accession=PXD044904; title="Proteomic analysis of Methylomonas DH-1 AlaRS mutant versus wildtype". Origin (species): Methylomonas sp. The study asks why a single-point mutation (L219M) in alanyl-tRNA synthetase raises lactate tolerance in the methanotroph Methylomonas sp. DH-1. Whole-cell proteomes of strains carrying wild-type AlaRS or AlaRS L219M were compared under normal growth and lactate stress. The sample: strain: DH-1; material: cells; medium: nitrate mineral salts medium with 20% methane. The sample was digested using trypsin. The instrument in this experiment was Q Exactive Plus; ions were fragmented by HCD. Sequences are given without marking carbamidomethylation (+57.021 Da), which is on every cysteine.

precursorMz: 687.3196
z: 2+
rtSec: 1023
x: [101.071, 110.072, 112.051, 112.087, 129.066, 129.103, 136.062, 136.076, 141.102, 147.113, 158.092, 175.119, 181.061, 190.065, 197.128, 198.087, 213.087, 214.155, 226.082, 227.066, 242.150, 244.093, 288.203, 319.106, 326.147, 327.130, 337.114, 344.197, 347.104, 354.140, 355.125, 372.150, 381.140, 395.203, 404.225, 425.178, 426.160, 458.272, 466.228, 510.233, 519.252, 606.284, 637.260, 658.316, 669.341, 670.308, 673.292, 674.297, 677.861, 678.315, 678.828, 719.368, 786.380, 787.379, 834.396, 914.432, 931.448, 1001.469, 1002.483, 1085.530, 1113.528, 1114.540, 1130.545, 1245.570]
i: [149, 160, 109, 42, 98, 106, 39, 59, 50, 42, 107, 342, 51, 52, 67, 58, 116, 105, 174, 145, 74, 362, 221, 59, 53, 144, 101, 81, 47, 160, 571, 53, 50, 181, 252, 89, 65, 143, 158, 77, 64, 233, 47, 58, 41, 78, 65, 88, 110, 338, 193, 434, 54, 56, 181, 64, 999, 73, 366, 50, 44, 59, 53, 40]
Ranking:
#1 QN[+0.9840]QAPDLSDQTR: 98%
Modified residues: deamidation on N2; Formula: C54H88N18O24; Theoretical neutral mass: 1372.6219 Da; Error: +2.0 ppm; Share of listed intensity explained: 63%; Bonds covered: 10 of 11; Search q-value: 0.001
Assignments:
ion	m/z
y1 +R	175.119
y3 +QT	404.225
y4 +D	519.252
y5 +S	606.284
y6 +L	719.368
y7 +D	834.396
y8 +P	931.448
y8²⁺	466.228
y9 +A	1002.483
y10 +Q	1130.545
y11 +N[+0.9840]	1245.570
b2 +QN[+0.9840]	244.093
b3 +Q	372.150
y1-NH3	158.092
b2-H2O	226.082
b2-NH3	227.066
b3-H2O	354.140
b3-NH3	355.125
b4-H2O	425.178
b4-NH3	426.160
b6-H2O	637.260
a1	101.071
p-H2O²⁺	678.315
int PD	213.087
imm(R-NH3)	112.087